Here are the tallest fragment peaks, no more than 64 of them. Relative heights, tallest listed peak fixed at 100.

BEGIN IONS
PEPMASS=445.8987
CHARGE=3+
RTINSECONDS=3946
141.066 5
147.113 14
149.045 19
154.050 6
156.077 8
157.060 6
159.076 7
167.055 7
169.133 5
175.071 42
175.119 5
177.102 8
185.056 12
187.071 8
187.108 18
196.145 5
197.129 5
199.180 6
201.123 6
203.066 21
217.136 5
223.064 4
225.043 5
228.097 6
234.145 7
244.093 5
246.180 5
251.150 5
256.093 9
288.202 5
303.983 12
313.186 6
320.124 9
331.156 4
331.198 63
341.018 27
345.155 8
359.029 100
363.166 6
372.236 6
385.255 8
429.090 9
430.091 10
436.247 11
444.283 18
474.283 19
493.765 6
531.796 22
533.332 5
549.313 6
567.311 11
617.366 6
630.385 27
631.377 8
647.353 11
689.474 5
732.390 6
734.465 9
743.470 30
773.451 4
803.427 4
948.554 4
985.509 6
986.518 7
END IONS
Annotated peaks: 141.066 = int. SA-18, 147.113 = y1, 159.076 = int. SA, 175.071 = a2, 185.056 = b2-18, 187.071 = int. AD, 203.066 = b2, 234.145 = y2, 244.093 = int. ADG, 256.093 = b3-18, 313.186 = y3-18, 320.124 = int. DGF, 331.198 = y3, 372.236 = y6(2+), 444.283 = y4, 474.283 = y8(2+), 531.796 = y9(2+), 567.311 = y10(2+), 630.385 = y5, 743.470 = y6
Putative peptide: DSADGFLK(+58.01)IPSK
Assignment confidence: moderate

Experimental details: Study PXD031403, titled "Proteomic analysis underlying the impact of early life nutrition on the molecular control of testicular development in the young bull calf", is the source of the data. Sample species: Bos taurus. Conditions of this sample: material: testes parenchyma. The digest was prepared with trypsin. Acquisition: HCD on Q Exactive.